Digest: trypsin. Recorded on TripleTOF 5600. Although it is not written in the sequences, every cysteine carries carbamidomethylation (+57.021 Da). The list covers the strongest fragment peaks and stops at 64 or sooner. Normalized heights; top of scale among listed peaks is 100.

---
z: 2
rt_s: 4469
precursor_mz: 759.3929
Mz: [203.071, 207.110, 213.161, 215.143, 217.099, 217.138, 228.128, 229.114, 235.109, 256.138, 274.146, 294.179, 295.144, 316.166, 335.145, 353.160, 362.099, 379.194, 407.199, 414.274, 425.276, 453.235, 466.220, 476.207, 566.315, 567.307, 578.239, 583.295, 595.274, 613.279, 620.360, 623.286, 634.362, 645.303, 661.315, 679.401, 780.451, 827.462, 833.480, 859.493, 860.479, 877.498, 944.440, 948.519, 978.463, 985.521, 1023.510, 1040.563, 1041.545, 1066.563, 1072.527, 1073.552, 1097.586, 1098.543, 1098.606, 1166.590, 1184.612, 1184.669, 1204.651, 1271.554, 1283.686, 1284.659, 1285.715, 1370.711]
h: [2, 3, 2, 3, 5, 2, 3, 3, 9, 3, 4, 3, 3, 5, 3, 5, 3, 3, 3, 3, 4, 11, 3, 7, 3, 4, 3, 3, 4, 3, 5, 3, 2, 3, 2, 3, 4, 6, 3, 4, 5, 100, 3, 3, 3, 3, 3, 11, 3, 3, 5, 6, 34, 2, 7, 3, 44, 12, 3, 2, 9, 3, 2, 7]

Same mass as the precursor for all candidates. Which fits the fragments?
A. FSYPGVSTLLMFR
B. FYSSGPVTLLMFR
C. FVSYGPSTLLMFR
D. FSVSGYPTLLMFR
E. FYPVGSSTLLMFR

Answer: D (FSVSGYPTLLMFR). Ion matches (b and y): 7 for A, 5 for B, 6 for C, 11 for D and 5 for E.

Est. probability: 99%
Ion assignments: y3 (453.235); y4 (566.315); y5 (679.401); y6 (780.451); y7 (877.498); y8 (1040.563); y9 (1097.586); y10 (1184.612); y11 (1283.686); y12 (1370.711); b2 (235.109); y7-H2O (859.493); y7-NH3 (860.479); y10-H2O (1166.590); b2-H2O (217.099); b3-H2O (316.166); b6-H2O (623.286); a2 (207.110); int(PTLL) (425.276)